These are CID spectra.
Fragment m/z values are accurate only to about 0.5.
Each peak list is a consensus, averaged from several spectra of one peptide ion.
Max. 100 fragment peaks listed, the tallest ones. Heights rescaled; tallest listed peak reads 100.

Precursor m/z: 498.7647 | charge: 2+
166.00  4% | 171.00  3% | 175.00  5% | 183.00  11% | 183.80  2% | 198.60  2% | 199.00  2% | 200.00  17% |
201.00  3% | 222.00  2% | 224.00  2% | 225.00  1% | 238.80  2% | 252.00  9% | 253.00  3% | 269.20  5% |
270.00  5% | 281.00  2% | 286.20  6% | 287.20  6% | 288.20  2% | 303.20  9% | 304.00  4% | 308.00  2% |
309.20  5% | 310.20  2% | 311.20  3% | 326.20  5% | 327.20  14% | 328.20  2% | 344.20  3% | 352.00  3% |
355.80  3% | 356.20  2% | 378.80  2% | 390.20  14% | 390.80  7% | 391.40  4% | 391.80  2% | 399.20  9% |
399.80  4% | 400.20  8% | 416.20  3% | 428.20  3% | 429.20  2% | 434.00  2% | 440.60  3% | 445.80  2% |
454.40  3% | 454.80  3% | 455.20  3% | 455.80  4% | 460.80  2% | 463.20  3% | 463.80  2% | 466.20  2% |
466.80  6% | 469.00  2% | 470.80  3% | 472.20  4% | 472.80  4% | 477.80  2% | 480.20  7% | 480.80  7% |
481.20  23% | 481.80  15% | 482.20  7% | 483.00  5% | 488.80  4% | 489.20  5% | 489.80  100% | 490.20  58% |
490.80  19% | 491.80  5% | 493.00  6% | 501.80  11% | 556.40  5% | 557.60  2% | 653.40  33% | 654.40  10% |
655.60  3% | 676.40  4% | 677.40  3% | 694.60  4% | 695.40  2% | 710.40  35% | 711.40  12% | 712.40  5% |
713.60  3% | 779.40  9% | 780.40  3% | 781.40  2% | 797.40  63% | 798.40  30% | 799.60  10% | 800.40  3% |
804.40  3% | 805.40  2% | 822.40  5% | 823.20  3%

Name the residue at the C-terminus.
The residue is arginine (R).

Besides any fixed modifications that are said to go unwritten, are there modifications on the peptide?
No.

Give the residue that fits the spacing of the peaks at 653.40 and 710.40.
A gap of 57.00 fits glycine (G), residue mass 57.02.

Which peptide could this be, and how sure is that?
AQSGPGPVQR
Conf.: 0.99

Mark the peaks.
- b2-NH3, 183.00
- b2, 200.00
- b3-H2O, 269.20
- y2-NH3, 286.20
- b3, 287.20
- y2, 303.20
- b4-H2O, 326.20
- b4-NH3 or y6 2+, 327.20
- b4, 344.20
- y8-H2O 2+, 390.20
- y8 2+, 399.20
- b6-H2O, 480.20
- b6-NH3 or y4-H2O, 481.20
- precursor-H2O 2+, 489.80
- y5, 556.40
- y5 M+1, 557.60
- y6, 653.40
- y6 M+1, 654.40
- b8-H2O, 676.40
- y7, 710.40
- y7 M+1, 711.40
- y8-H2O, 779.40
- y8, 797.40
- y8 M+1, 798.40
- b9-H2O, 804.40
- b9, 822.40